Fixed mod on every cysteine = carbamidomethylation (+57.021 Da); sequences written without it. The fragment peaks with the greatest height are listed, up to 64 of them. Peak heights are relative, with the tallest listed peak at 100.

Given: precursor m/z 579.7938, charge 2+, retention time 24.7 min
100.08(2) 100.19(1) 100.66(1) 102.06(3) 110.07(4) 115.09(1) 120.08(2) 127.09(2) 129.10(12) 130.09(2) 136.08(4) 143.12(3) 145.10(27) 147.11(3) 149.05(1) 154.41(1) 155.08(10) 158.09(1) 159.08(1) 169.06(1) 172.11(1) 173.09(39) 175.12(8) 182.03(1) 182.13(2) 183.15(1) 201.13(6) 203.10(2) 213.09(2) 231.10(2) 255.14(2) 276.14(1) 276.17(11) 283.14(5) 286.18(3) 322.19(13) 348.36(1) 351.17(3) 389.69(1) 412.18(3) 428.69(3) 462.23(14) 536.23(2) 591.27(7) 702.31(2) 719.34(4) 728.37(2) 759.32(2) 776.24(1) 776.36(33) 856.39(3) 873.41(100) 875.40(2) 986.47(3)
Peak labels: y1 (175.12), y2 (276.17), y4 (462.23), y5 (591.27), y6 (719.34), y7 (776.36), y8 (873.41), b2 (173.09), b3 (286.18), y1-NH3 (158.09), y6-NH3 (702.31), y6-H2O++ (351.17), y7-NH3 (759.32), y8-NH3 (856.39), y8-NH3++ (428.69), b2-H2O (155.08), a2 (145.10), internal ET-CO (203.10), internal ET-H2O (213.09), internal ET (231.10), internal PGQ (283.14), internal PGQE (412.18), immonium E (102.06)
Proposed sequence: TALPGQEGETR
Confidence in the match: 99%
Mods: none; Elemental formula: C47H79N15O19; Theoretical neutral mass: 1157.5677 Da; Precursor mass error: +4.6 ppm; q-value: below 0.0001

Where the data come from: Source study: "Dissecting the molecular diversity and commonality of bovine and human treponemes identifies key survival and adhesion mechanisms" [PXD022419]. Recorded for this sample: material: cell pellet. Peptides were generated by digestion with trypsin. Acquisition was done on Q Exactive.